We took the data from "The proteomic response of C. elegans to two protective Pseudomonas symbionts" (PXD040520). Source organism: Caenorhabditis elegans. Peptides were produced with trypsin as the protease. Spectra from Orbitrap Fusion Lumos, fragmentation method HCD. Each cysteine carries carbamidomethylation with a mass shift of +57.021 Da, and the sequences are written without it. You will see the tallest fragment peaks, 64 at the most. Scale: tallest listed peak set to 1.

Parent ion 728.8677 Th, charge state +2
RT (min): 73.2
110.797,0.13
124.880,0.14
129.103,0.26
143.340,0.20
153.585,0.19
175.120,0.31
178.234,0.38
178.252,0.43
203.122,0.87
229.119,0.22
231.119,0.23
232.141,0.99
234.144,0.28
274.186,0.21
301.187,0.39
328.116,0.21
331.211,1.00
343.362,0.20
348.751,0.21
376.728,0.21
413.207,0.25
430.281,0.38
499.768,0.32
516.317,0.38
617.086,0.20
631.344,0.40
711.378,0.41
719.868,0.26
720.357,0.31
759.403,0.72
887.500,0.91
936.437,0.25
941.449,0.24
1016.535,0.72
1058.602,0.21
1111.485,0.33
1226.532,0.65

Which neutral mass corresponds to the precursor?
The value is 1455.721 Da, the product of (m/z − 1.00728) and 2.

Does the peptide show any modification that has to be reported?
Yes. To report: cyclisation to pyroglutamate on the N-terminus.

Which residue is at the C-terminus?
That is arginine (R).

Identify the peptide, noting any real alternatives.
[Gln->pyro-Glu]-QSELEKQDEIVR
Reliability: confident, 99%

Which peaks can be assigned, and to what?
y7 at 887.500, y8 at 1016.535, y6 at 759.403, y5 at 631.344, y4 at 516.317, y8-H2O^2+ at 499.768, precursor-NH3^2+ at 720.357, y1 at 175.120, precursor-H2O^2+ at 719.868, b3 at 328.116, y2 at 274.186

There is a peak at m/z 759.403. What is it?
Peak m/z 759.403 -> y6: the last 6 residues (QDEIVR), charge 1+.